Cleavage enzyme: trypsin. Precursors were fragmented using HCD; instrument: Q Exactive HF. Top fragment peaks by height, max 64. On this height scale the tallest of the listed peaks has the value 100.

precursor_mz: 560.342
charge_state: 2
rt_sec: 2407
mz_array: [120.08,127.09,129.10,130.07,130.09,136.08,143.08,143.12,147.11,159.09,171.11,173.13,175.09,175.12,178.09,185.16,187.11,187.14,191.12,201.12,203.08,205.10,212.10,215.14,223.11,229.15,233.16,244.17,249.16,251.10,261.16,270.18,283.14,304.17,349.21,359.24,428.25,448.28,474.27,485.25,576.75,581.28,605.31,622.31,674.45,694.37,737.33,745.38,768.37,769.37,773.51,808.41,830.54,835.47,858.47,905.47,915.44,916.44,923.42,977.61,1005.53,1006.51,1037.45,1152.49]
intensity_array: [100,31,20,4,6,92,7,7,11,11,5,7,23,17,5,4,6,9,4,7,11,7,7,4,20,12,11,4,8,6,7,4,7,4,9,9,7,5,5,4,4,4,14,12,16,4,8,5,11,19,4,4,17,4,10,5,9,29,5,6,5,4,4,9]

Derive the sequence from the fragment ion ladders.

The 2+ precursor at m/z 560.342 corresponds to a neutral mass of 1118.669 Da.

y series | from C-terminus | start H2O + H+ (19.018):
y1 147.11: +128.09 = K
y3 349.21: +202.10 = a mass that would fit T + T
y4 448.28: +99.07 = V
y6 674.45: +226.17 = a mass that would fit L/I + L/I
y7 773.51: +99.06 = V
y8 830.54: +57.03 = G
y9 977.61: +147.07 = F
What remains between the final y ion and the whole peptide (MH+)? 142.07 = a mass that would fit A + A

From these steps alone: <142.07>FGV<226.17>V<202.10>K.

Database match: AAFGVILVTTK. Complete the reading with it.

The gap of 142.07 is AA, calculated 142.074.
The gap of 226.17 is IL, calculated 226.168.
The gap of 202.10 is TT, calculated 202.095.
Whole peptide: calculated 1118.670 Da, measured 1118.669.

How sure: very high
Identified fragments: 120.08 is imm. F, 129.10 is y1-H2O, 130.09 is y1-NH3, 143.08 is b2, 147.11 is y1, 270.18 is internal GVI, 304.17 is internal FGV, 349.21 is y3, 448.28 is y4, 674.45 is y6, 773.51 is y7, 830.54 is y8, 977.61 is y9